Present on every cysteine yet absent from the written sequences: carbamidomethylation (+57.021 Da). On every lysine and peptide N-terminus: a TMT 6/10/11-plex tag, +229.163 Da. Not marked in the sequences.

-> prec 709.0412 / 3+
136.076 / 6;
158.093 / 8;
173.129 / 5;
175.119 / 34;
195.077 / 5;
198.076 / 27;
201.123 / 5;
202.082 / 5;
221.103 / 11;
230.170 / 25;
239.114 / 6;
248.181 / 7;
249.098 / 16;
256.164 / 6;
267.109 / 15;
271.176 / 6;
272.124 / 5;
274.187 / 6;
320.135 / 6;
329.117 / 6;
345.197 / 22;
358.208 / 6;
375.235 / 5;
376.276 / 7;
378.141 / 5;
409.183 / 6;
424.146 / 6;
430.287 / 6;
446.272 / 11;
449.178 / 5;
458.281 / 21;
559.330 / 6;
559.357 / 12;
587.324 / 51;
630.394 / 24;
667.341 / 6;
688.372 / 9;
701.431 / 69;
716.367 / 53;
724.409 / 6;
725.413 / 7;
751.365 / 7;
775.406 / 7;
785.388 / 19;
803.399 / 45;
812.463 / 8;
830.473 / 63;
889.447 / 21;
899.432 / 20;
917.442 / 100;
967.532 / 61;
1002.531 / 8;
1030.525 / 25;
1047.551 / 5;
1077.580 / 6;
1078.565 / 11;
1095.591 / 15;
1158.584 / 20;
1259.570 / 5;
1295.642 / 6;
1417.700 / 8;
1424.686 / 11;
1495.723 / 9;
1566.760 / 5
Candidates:
* DLEESNIQHEAALASLR, probability 99%
Modifications: only the fixed ones; Theoretical neutral mass: 2124.1014 Da; Share of listed intensity explained: 86%; Backbone bonds with an ion: 15 of 16; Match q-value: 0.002; Observed mass: 2124.102 Da; Order not fixed by the main ion series: S15-L16
Peak labels: 917.44 (b(6)) | 701.43 (y(7)) | 830.47 (y(8)) | 967.53 (y(9)) | 716.37 (b(4)) | 587.32 (b(3)) | 803.40 (b(5)) | 175.12 (y(1)) | 1030.53 (b(7)) | 230.17 (cleaved tag) | 630.39 (y(6)) | 345.20 (b(1)) | 458.28 (b(2)) | 889.45 (a(6)) | 1158.58 (b(8)) | 899.43 (b(6)-H2O) | 785.39 (b(5)-H2O) | 249.10 (int. HE-H2O) | 267.11 (int. HE) | 1095.59 (y(10)) | 559.36 (y(5)) | 1078.57 (y(10)-NH3) | 446.27 (y(4)) | 1424.69 (b(10)) | 1495.72 (b(11)) | 688.37 (a(4)) | 812.46 (y(8)-H2O) | 1002.53 (a(7)) | 158.09 (y(1)-NH3) | 775.41 (a(5)) | 1295.64 (b(9)) | 430.29 (a(2)) | 271.18 (y(2)-NH3) | 559.33 (a(3)) | 358.21 (y(3)-NH3) | 1077.58 (y(10)-H2O) | 409.18 (int. HEAA) | 256.16 (int. AAL) | 239.11 (int. HE-CO) | 1566.76 (b(12)) | 201.12 (int. SL) | 202.08 (int. SN) | 173.13 (int. SL-CO) | 272.12 (int. EAA) | 375.24 (y(3))

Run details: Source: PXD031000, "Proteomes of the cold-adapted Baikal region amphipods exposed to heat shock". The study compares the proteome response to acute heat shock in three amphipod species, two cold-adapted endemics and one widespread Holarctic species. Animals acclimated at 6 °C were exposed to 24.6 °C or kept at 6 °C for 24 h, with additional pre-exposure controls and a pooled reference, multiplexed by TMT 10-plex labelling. The sample: organism: Eulimnogammarus cyaneus; material: whole body; mixed conditions: heat shock (24.6 °C, 24 h), control 6 °C before and after exposition, pooled reference. enzyme=trypsin. For these measurements the instrument was Q Exactive. Charge deconvolution was applied to those fragments whose charge was readable.